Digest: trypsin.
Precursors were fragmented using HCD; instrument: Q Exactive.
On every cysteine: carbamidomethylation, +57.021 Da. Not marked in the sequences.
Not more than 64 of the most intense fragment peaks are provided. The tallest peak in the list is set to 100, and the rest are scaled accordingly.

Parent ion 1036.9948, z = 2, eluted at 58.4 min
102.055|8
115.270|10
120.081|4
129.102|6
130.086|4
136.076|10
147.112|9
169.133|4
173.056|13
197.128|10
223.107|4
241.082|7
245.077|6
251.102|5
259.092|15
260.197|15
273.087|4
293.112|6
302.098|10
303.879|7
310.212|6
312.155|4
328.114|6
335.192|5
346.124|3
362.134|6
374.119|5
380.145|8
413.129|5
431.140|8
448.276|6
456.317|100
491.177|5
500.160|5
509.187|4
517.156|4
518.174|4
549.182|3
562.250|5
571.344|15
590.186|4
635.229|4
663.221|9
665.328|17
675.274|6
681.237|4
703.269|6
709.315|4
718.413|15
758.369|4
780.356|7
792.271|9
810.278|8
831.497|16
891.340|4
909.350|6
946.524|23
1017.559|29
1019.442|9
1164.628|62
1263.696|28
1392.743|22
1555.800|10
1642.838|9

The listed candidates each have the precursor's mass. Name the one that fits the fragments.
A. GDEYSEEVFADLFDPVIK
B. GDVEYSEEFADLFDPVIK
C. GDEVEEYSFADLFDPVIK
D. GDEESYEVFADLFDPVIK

Choose D, GDEESYEVFADLFDPVIK.

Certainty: 90%
What each peak is: 102.055 [imm(E)]; 120.081 [imm(F)]; 129.102 [y1-H2O+]; 130.086 [y1-NH3+]; 136.076 [imm(Y)]; 147.112 [y1+]; 169.133 [internal PV-CO]; 173.056 [b2+]; 197.128 [internal PV]; 223.107 [internal SY-CO]; 241.082 [internal EE-H2O]; 245.077 [internal DE]; 251.102 [internal SY]; 259.092 [internal EE]; 260.197 [y2+]; 293.112 [internal YE]; 302.098 [b3+]; 310.212 [internal PVI]; 312.155 [internal DPV]; 328.114 [internal EES-H2O]; 346.124 [internal EES]; 362.134 [internal ESY-H2O]; 374.119 [internal DEE]; 380.145 [internal ESY]; 413.129 [b4-H2O+]; 431.140 [b4+]; 456.317 [y4+]; 500.160 [b5-H2O+]; 509.187 [internal EESY]; 518.174 [b5+]; 571.344 [y5+]; 663.221 [b6-H2O+]; 681.237 [b6+]; 718.413 [y6+]; 792.271 [b7-H2O+]; 810.278 [b7+]; 831.497 [y7+]; 891.340 [b8-H2O+]; 909.350 [b8+]; 946.524 [y8+]; 1017.559 [y9+]; 1164.628 [y10+]; 1263.696 [y11+]; 1392.743 [y12+]; 1555.800 [y13+]; 1642.838 [y14+]